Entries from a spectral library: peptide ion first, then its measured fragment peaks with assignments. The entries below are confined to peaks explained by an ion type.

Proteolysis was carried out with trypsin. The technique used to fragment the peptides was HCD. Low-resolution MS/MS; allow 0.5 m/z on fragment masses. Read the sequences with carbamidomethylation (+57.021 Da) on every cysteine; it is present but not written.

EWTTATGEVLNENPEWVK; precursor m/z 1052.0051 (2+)
147.15 13 y1
159.08 33 imm(W)
229.00 30 y2-NH3
246.04 12 y2
288.12 37 a2
298.05 37 b2-H2O
315.99 21 b2
389.12 11 a3
399.05 8 b3-H2O
415.16 7 y3-NH3
417.04 7 b3
432.12 38 y3
500.21 16 b4-H2O
518.26 7 b4
561.24 11 y4
571.11 10 b5-H2O
640.22 9 y5-H2O
658.30 100 y5
659.33 18 y5 13C
672.23 8 b6-H2O
754.26 8 y6-H2O
755.32 14 y6-NH3
772.32 22 y6
773.30 9 y6 13C
901.41 9 y7
998.34 8 y8-NH3
1015.38 40 y8
1016.40 12 y8 13C
1128.50 54 y9
1129.55 21 y9 13C
1227.63 27 y10
1228.55 8 y10 13C
1413.58 28 y12
1414.64 23 y12 13C
1514.62 32 y13
1515.67 13 y13 13C
1585.77 8 y14
1686.92 7 y15
Confidence in the match: firm